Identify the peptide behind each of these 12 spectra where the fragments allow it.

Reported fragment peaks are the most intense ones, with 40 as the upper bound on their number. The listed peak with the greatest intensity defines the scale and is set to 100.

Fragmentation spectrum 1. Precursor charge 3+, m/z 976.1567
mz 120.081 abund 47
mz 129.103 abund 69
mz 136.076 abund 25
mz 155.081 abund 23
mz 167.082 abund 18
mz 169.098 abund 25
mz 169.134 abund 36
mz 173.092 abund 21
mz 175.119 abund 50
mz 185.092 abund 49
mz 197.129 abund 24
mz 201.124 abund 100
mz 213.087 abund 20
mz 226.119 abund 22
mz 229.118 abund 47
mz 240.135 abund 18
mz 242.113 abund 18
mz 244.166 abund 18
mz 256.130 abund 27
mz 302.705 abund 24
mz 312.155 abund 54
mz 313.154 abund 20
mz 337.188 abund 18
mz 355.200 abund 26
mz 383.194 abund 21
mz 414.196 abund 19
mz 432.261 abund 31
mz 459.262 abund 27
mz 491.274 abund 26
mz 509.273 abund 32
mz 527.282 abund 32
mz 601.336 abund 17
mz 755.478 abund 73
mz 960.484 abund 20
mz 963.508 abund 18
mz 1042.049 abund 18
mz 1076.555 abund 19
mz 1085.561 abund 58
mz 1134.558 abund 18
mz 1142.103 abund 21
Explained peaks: 175.119 [y1]; 432.261 [y4]; 755.478 [y7]; 1134.558 [y22²⁺]; 1042.049 [y21-H3PO4²⁺]; 1085.561 [y22-H3PO4²⁺]; 1142.103 [y23-H3PO4²⁺]; 355.200 [b4-H2O]; 527.282 [b6-H2O]; 244.166 [a3]
Sequence: LGTTTAISSAASSPTSETRPSS[+79.9663]PLLSGLR via the M+1 peak - 30%; LGTTTAISSAASS[+79.9663]PTSETRPSSPLLSGLR via the M+1 peak - 5%; LGTTTAISSAASSPTSETRPS[+79.9663]SPLLSGLR via the M+1 peak - 5%
The fragments leave the site open.

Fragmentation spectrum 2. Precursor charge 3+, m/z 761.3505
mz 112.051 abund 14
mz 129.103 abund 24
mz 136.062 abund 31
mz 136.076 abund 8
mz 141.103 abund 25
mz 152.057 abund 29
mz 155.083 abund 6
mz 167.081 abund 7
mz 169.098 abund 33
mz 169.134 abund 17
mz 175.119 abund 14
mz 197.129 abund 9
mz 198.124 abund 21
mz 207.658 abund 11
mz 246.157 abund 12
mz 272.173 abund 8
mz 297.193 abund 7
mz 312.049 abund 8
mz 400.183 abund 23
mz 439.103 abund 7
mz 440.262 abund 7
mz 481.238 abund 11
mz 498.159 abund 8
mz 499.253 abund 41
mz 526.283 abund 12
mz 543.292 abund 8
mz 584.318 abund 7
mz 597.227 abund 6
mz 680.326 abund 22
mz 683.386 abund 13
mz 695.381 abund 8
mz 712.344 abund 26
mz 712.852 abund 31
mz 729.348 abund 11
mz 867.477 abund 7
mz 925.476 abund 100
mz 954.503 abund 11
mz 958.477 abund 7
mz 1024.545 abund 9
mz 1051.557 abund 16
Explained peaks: 175.119 [y1]; 683.386 [y7]; 954.503 [y10]; 1051.557 [y11]; 526.283 [y11²⁺]; 169.098 [b2]; 867.477 [b9-H3PO4]; 141.103 [a2]
Sequence: APVTATRTS[+79.9663]PS[+79.9663]PPSSPGPAVSR via the M+2 peak - 45%; APVT[+79.9663]ATRTSPS[+79.9663]PPSSPGPAVSR via the M+2 peak - 10%; APVTAT[+79.9663]RTSPS[+79.9663]PPSSPGPAVSR via the M+2 peak - 5%; APVTATRT[+79.9663]SPS[+79.9663]PPSSPGPAVSR via the M+2 peak - 5%
The fragments leave the site open.

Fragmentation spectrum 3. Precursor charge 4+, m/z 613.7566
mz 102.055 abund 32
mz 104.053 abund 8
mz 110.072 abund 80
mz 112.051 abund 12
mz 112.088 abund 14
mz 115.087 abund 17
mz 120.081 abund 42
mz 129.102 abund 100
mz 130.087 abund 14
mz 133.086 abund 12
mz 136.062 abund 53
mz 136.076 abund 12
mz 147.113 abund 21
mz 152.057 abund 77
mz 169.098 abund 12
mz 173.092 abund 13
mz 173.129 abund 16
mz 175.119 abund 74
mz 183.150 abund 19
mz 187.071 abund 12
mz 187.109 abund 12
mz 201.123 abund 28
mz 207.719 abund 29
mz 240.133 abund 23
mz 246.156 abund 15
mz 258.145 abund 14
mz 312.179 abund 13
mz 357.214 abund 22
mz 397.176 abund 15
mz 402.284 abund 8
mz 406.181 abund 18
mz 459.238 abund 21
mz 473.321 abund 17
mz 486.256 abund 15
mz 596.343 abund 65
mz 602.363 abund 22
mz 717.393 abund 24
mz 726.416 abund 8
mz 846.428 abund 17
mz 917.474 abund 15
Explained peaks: 175.119 [y1]; 402.284 [y3]; 473.321 [y4]; 602.363 [y5]; 717.393 [y6]; 846.428 [y7]; 917.474 [y8]; 459.238 [y8²⁺]; 102.055 [immonium E]; 110.072 [immonium H]; 112.088 [immonium R-NH3]
Sequence: KHHAESSSSS[+79.9663]DDGEAEDEAKVR via the M+1 peak - 20%; KHHAESSS[+79.9663]SSDDGEAEDEAKVR via the M+1 peak - 15%; KHHAESSSS[+79.9663]SDDGEAEDEAKVR via the M+1 peak - 15%; KHHAESS[+79.9663]SSSDDGEAEDEAKVR via the M+1 peak - 15%
The fragments leave the site open.

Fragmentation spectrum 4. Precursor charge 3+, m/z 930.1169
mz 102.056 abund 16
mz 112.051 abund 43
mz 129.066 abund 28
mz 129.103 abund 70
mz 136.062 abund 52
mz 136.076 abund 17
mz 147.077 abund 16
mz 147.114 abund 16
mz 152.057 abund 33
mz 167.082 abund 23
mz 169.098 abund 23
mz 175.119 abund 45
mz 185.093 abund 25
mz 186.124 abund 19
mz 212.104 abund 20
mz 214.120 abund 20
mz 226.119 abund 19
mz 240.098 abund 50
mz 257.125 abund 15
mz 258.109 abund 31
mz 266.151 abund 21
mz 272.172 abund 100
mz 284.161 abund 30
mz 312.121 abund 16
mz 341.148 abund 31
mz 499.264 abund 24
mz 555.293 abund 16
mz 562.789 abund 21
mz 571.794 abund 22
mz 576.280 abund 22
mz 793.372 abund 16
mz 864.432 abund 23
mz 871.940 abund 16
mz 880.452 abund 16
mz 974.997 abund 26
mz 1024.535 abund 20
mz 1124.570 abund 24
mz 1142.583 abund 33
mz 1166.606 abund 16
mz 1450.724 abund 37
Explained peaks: 175.119 [y1]; 1142.583 [y12]; 571.794 [y12²⁺]; 258.109 [b2]; 1124.570 [y12-H2O]; 562.789 [y12-H2O²⁺]; 1450.724 [y16-H3PO4]; 974.997 [y23-H3PO4²⁺]; 1024.535 [y24-H3PO4²⁺]; 240.098 [b2-H2O]; 341.148 [b3-H2O]; 102.056 [a1]; 214.120 [internal VGG]; 257.125 [internal GAGA]; 266.151 [internal APP]; 284.161 [internal PSV]
Sequence: EQTPSVVGAGAGGKPGT[+79.9663]APPSEVGGSTVGR via the M+1 peak - 30%; EQTPSVVGAGAGGKPGTAPPS[+79.9663]EVGGSTVGR via the M+1 peak - 15%; EQTPSVVGAGAGGKPGTAPPSEVGGS[+79.9663]TVGR via the M+1 peak - 5%; EQTPSVVGAGAGGKPGTAPPSEVGGST[+79.9663]VGR via the M+1 peak - 5%
The fragments leave the site open.

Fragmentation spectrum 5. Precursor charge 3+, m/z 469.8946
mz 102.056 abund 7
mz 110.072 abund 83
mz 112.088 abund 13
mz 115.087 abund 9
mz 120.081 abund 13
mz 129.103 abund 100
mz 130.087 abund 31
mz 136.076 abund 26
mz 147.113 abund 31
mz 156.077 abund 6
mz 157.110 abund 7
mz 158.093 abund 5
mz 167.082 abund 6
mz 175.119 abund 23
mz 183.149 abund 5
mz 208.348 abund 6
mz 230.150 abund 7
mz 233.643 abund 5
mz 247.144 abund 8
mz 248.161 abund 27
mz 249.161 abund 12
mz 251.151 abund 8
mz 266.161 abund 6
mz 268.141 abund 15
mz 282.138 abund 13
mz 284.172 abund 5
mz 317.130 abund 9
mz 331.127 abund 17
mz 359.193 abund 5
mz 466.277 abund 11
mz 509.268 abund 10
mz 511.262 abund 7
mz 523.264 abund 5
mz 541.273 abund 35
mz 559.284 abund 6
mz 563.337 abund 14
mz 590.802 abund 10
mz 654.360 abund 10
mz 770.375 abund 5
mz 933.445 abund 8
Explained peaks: 147.113 [y1]; 248.161 [y2]; 129.103 [y1-H2O]; 130.087 [y1-NH3]; 230.150 [y2-H2O]; 359.193 [y3-H2O]; 509.268 [y9-H3PO4²⁺]; 590.802 [y10-H3PO4²⁺]; 102.056 [immonium E]; 112.088 [immonium R-NH3]; 136.076 [immonium Y]
Sequence: KYLS[+79.9663]RNSTETK via the M+1 peak - 35%; KYLSRNS[+79.9663]TETK via the M+1 peak - 30%; KYLSRNST[+79.9663]ETK via the M+1 peak - 15%
The fragments leave the site open.

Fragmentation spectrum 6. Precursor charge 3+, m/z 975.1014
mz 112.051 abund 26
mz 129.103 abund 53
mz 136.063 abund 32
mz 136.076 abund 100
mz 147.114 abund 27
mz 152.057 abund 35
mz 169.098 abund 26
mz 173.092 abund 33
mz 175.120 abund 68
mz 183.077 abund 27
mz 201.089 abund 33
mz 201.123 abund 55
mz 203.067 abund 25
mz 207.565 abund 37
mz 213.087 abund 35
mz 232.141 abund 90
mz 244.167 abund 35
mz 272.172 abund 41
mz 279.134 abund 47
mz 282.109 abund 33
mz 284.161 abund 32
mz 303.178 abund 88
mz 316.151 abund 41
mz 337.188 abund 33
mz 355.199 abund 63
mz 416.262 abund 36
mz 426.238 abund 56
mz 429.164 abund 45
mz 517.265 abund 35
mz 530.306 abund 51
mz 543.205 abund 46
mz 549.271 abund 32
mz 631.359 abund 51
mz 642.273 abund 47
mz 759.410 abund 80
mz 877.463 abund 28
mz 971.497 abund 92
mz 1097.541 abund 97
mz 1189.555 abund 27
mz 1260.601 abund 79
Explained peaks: 175.120 [y1]; 232.141 [y2]; 303.178 [y3]; 416.262 [y4]; 530.306 [y5]; 631.359 [y6]; 759.410 [y7]; 971.497 [y9]; 201.123 [b2]; 1097.541 [y11-H3PO4]; 549.271 [y11-H3PO4²⁺]; 1260.601 [y12-H3PO4]; 173.092 [internal TA]; 203.067 [internal SD]; 213.087 [internal PD]; 429.164 [internal PDTD]; 543.205 [internal PDTDN]; 642.273 [internal PDTDNV]; 136.076 [immonium Y]
Sequence: ISITAASDYPDTDNVYGS[+79.9663]PDQTNLAGR via the M+2 peak - 85%
Elemental formula: C120H186N33O50P
Theoretical neutral mass: 2920.2764 Da
Intensity explained: 60%
Protein's organism: Neurospora crassa

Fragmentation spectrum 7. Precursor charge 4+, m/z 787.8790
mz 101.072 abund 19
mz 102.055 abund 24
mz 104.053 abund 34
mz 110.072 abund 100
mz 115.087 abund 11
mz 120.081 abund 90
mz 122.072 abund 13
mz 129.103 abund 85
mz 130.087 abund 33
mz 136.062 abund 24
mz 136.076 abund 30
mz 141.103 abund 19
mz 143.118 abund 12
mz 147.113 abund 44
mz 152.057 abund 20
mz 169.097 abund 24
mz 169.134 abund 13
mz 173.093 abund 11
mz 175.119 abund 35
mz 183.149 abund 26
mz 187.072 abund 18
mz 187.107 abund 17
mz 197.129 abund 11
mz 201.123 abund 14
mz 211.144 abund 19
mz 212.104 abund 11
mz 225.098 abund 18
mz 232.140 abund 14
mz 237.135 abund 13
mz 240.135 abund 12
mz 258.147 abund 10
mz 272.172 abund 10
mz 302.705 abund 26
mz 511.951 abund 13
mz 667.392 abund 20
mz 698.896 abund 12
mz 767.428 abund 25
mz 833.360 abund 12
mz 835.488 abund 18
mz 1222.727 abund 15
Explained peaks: 147.113 [y1]; 1222.727 [y11]; 698.896 [y13²⁺]; 767.428 [y14²⁺]; 511.951 [y14³⁺]; 129.103 [y1-H2O]; 130.087 [y1-NH3]; 258.147 [y2-H2O]; 102.055 [immonium E]; 104.053 [immonium M]; 110.072 [immonium H]
Sequence: S[+79.9663]DSVRGGSDNGSMALVHSSPIALARPDLEK via the M+2 peak - 20%; SDS[+79.9663]VRGGSDNGSMALVHSSPIALARPDLEK via the M+2 peak - 15%; SDSVRGGS[+79.9663]DNGSMALVHSSPIALARPDLEK via the M+2 peak - 10%; SDSVRGGSDNGS[+79.9663]MALVHSSPIALARPDLEK via the M+2 peak - 5%
The fragments leave the site open.

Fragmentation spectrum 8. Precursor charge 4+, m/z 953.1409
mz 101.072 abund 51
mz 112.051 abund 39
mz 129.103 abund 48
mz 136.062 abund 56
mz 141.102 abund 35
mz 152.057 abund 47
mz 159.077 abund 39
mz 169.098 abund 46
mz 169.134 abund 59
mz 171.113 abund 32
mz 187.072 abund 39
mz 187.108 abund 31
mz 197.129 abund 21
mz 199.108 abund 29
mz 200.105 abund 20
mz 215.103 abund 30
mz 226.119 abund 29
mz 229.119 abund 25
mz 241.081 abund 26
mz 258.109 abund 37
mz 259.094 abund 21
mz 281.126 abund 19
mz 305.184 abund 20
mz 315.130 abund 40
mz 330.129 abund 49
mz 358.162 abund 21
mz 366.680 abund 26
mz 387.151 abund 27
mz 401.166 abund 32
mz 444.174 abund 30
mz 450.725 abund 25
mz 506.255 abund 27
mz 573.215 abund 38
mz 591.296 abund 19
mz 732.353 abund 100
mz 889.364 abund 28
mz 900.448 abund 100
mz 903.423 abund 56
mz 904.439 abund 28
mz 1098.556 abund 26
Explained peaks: 305.184 [y3]; 506.255 [y5]; 732.353 [y7]; 366.680 [y7²⁺]; 900.448 [y9]; 450.725 [y9²⁺]; 1098.556 [y11]; 187.072 [b2]; 315.130 [b3]; 444.174 [b4]; 573.215 [b5]; 129.103 [y1-H2O]; 358.162 [y7-NH3²⁺]; 591.296 [y12-H3PO4²⁺]; 159.077 [a2]; 387.151 [internal QEE]; 101.072 [immonium Q]
Sequence: DAQEEVEAPVPEDS[+79.9663]HNADETAGSAT[+79.9663]PTPAPESNGTK via the M+1 peak - 30%; DAQEEVEAPVPEDSHNADETAGS[+79.9663]AT[+79.9663]PTPAPESNGTK via the M+1 peak - 25%; DAQEEVEAPVPEDSHNADET[+79.9663]AGSAT[+79.9663]PTPAPESNGTK via the M+1 peak - 20%
The fragments leave the site open.

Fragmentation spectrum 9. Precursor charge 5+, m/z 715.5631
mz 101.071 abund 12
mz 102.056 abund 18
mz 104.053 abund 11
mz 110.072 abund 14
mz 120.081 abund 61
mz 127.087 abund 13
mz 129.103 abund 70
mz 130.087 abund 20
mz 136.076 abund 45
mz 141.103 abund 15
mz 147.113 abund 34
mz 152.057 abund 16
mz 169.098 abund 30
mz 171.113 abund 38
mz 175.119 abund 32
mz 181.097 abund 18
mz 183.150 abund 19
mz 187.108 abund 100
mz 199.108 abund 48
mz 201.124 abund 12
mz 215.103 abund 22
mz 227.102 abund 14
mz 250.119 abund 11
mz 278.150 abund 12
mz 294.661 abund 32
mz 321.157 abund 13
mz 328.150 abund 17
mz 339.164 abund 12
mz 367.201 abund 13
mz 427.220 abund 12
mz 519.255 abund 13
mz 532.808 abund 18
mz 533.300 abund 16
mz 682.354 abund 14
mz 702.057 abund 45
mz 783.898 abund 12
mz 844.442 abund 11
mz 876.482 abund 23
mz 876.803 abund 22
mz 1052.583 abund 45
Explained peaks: 147.113 [y1]; 1052.583 [y19²⁺]; 702.057 [y19³⁺]; 876.482 [y24³⁺]; 215.103 [b2]; 129.103 [y1-H2O]; 130.087 [y1-NH3]; 201.124 [y2-NH3]; 187.108 [a2]; 328.150 [internal PTE]; 427.220 [internal PTEV]; 101.071 [immonium Q]; 102.056 [immonium E]
Sequence: DVPT[+79.9663]PASTPPPTEVPETLVQSDNRPRPLVSPAK via the M+1 peak - 15%; DVPTPAST[+79.9663]PPPTEVPETLVQSDNRPRPLVSPAK via the M+1 peak - 15%; DVPTPAS[+79.9663]TPPPTEVPETLVQSDNRPRPLVSPAK via the M+1 peak - 5%
The fragments leave the site open.

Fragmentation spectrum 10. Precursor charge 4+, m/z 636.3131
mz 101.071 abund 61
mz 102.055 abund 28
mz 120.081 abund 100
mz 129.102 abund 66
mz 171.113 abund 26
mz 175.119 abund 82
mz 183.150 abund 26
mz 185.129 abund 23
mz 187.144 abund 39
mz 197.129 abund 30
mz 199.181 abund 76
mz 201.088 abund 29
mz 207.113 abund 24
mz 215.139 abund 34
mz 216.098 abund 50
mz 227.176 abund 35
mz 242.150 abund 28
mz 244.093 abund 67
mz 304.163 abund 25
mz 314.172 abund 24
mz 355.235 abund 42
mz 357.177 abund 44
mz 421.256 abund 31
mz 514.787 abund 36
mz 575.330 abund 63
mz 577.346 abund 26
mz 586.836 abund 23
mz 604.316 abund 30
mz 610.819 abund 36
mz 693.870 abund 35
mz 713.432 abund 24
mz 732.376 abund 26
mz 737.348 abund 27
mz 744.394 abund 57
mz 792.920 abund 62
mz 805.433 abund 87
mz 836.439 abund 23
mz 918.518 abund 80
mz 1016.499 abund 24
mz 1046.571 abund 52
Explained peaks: 175.119 [y1]; 575.330 [y5]; 244.093 [b2]; 357.177 [b3]; 1016.499 [y10-H3PO4]; 693.870 [y13-H3PO4²⁺]; 744.394 [y14-H3PO4²⁺]; 792.920 [y15-H3PO4²⁺]; 836.439 [y16-H3PO4²⁺]; 216.098 [a2]; 304.163 [internal VGF]; 314.172 [internal ELA]; 102.055 [immonium E]; 120.081 [immonium F]
Sequence: NELAELTSPTLTRPGSMS[+79.9663]PVGFR via the M+2 peak - 45%; NELAELTSPTLTRPGS[+79.9663]MSPVGFR via the M+2 peak - 10%
The fragments leave the site open.

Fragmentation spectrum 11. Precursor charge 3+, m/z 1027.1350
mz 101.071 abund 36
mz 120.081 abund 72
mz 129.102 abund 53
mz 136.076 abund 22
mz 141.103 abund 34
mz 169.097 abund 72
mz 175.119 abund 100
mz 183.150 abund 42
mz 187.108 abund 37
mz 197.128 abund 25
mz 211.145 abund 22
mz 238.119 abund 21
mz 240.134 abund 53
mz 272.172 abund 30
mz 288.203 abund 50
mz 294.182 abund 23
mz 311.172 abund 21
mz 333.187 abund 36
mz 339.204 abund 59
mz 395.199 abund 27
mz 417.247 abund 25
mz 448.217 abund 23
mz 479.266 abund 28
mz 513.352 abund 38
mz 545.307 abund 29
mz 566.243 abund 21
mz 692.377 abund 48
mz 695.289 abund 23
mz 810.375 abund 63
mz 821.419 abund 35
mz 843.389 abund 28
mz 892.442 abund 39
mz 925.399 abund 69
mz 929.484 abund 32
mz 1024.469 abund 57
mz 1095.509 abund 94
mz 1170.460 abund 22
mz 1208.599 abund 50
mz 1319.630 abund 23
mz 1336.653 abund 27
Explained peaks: 175.119 [y1]; 395.199 [y3]; 810.375 [y7]; 925.399 [y8]; 1024.469 [y9]; 1095.509 [y10]; 1208.599 [y11]; 1336.653 [y12]; 1319.630 [y12-NH3]; 843.389 [b8-NH3]; 101.071 [a1]; 339.204 [internal PLQ]; 136.076 [immonium Y]
Sequence: QNSTATKEPS[+79.9663]VAGT[+79.9663]PLQIAVDSAQEYGR via the M+1 peak - 40%; QNS[+79.9663]TATKEPSVAGT[+79.9663]PLQIAVDSAQEYGR via the M+1 peak - 10%; QNST[+79.9663]ATKEPSVAGT[+79.9663]PLQIAVDSAQEYGR via the M+1 peak - 5%; QNS[+79.9663]TATKEPS[+79.9663]VAGTPLQIAVDSAQEYGR via the M+1 peak - 5%
The fragments leave the site open.

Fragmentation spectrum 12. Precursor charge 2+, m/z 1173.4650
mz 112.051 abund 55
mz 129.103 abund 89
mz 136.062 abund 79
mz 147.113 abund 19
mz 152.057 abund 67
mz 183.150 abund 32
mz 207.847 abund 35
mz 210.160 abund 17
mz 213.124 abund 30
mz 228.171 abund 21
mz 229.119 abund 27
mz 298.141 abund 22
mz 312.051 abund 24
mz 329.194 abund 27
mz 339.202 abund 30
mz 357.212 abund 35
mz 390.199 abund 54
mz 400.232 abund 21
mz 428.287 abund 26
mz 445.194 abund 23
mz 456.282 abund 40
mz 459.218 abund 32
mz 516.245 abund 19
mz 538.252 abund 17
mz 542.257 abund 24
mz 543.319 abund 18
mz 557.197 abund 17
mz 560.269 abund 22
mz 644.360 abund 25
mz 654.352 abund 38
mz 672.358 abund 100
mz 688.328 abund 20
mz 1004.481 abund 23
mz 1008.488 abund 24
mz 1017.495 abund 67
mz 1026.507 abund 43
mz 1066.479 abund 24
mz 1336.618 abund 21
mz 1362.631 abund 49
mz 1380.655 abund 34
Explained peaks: 147.113 [y1]; 390.199 [y4]; 557.197 [y5]; 228.171 [b2]; 357.212 [b3]; 456.282 [b4]; 543.319 [b5]; 672.358 [b6]; 129.103 [y1-H2O]; 459.218 [y5-H3PO4]; 560.269 [y6-H3PO4]; 688.328 [y8-H3PO4]; 210.160 [b2-H2O]; 339.202 [b3-H2O]; 654.352 [b6-H2O]; 428.287 [a4]; 644.360 [a6]; 445.194 [internal EVSE]
Sequence: KVEVSEPLS[+79.9663]GSES[+79.9663]AGATS[+79.9663]GGEK - 35%; KVEVSEPLSGS[+79.9663]ES[+79.9663]AGATS[+79.9663]GGEK - 35%; KVEVSEPLS[+79.9663]GS[+79.9663]ESAGATS[+79.9663]GGEK - 15%
The fragments leave the site open.
Protein's organism: Neurospora crassa

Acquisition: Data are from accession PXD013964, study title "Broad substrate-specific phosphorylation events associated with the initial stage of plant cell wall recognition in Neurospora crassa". The sample material stems from Neurospora crassa. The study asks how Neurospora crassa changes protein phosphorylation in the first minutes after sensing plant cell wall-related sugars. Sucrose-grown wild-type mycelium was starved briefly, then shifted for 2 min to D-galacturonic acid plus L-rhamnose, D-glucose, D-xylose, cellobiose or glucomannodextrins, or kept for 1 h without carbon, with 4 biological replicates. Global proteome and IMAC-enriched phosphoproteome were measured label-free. Mycelia lysed, reduced, alkylated, trypsin digested, C18 desalted; 200 µg peptides enriched for phosphopeptides by Fe3+-NTA IMAC; label-free LC-MS/MS on Q Exactive (HF) for global and phospho-proteome. Digest: trypsin.